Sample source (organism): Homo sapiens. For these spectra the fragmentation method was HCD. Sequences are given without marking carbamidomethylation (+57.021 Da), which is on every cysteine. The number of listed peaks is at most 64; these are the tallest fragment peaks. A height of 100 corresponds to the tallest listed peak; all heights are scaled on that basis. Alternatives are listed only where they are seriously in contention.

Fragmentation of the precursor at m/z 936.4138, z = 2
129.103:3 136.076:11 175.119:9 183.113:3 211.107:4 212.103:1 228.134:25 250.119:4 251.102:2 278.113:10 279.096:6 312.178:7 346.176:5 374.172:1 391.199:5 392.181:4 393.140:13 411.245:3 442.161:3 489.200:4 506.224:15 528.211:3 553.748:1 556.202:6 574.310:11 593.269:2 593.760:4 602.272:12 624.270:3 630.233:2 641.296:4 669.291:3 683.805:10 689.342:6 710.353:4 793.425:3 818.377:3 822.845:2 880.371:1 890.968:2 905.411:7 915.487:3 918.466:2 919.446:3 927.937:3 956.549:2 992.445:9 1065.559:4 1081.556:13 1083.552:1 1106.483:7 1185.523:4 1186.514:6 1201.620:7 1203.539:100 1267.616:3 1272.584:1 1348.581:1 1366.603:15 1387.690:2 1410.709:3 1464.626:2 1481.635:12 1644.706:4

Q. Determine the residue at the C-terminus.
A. Arginine (R).

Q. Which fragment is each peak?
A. Imm-Y 136.08; y1 175.12; b2-NH3 211.11; internal PN 212.10; b2 228.13; internal NY-CO 250.12; internal YD-CO 251.10; internal NY 278.11; internal YD 279.10; y2 312.18; b3-NH3 374.17; b3 391.20; internal NYD 393.14; y3 411.25; internal YDY 442.16; b4-NH3 489.20; b4 506.22; y9++ 553.75; internal NYDY 556.20; y4 574.31; y10-H2O++ 593.27; y10-NH3++ 593.76; y10++ 602.27; internal PNSSED 630.23; a5 641.30; b5 669.29; y11++ 683.81; y5 689.34; y6 818.38; y13++ 822.85; y7 905.41; y8 992.45; y9 1106.48; y10-H2O 1185.52; y10-NH3 1186.51; y10 1203.54; y11-H2O 1348.58; y11 1366.60; y12 1481.64; y13 1644.71

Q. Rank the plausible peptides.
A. INYDYPNSSEDYVHR
Confidence: near certain

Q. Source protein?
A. Probable ATP-dependent RNA helicase DDX17 (DDX17, Q92841), residues 491 to 505.